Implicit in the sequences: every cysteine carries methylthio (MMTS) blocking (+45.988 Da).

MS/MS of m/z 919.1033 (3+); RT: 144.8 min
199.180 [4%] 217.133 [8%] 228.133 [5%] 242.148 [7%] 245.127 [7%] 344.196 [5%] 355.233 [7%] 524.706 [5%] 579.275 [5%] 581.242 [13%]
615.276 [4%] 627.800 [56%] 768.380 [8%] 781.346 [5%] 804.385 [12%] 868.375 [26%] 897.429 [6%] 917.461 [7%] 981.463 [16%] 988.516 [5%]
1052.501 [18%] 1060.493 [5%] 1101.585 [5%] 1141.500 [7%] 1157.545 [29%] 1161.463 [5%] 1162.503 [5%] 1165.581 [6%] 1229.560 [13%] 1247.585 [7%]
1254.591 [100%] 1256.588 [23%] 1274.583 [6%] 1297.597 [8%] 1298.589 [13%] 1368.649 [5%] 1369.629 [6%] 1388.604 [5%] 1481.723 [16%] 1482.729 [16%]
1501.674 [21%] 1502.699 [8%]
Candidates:
* LPSSHTCFNQLNLPPYESYETLR - fairly confident
Mods: only the fixed ones; Formula: C122H183N31O38S2; Precursor mass error: +3.6 ppm; Share of listed intensity explained: 57%; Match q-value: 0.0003; Precursor neutral mass: 2754.288 Da
Fragment matches: y(10) at 1254.591 | y(10)²⁺ at 627.800 | y(9) at 1157.545 | b(13) at 1501.674 | y(12) 13C at 1482.729 | y(12) at 1481.723 | y(20)²⁺ at 1229.560 | b(10)²⁺ at 581.242 | y(6) at 768.380 | int. QL at 242.148 | y(7) at 897.429 | b(10) at 1161.463 | y(9)²⁺ at 579.275 | int. LN at 228.133 | b(12) at 1388.604 | y(8) at 1060.493
Probably co-isolated: LLSGSNSEDVSASPFVIALSNTGSM(ox)GAK [z=3] - y(8) at 781.346 | y(9) at 868.375 | y(10) at 981.463 | y(11) at 1052.501 | y(12) at 1165.581

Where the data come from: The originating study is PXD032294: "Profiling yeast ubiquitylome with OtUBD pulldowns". Material from Saccharomyces cerevisiae was analysed. Conditions of this sample: material: whole cell lysate, affinity pulldown eluate; medium: YPD; time: mid-exponential phase. Digest: trypsin. Spectra from Q Exactive.